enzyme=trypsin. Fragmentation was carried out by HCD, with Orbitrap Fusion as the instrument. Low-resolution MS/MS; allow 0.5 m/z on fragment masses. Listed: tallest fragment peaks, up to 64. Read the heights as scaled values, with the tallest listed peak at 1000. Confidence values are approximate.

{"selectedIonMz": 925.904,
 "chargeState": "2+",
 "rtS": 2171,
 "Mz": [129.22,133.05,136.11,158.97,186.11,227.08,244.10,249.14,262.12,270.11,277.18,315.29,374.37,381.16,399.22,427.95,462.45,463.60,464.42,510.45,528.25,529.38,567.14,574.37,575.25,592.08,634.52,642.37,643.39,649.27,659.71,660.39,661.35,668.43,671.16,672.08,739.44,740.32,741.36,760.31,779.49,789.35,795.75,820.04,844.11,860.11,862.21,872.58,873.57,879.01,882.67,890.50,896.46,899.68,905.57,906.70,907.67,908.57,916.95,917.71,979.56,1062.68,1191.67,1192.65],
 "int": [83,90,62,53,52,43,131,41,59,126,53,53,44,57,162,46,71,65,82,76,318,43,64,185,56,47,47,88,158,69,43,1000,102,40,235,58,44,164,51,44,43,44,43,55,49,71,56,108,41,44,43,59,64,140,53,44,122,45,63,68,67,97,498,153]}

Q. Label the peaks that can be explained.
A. 133.05 = y1 | 262.12 = y2 | 660.39 = y6 | 789.35 = y7 | 574.37 = b6 | 671.16 = b7 | 899.68 = b9 | 1062.68 = b10 | 1191.67 = b11 | 244.10 = y2-H2O | 642.37 = y6-H2O | 643.39 = a7 or y6-NH3 | 916.95 = precursor-H2O++ | 136.11 = imm(Y) | 575.25 = b6 M+1 | 661.35 = y6 M+1 | 672.08 = b7 M+1 | 1192.65 = b11 M+1

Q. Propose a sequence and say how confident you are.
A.
  SAASTRPEVYEPGDEEN [confident]

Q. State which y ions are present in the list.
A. y1, y2, y6 and y7.

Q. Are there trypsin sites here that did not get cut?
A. None present.

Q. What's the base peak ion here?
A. m/z 660.39 is y6: the last 6 residues (PGDEEN), charge 1+.

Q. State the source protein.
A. L,D-transpeptidase family protein (KEC54_08040, A0A1P8QIM4), residues 418 to 434.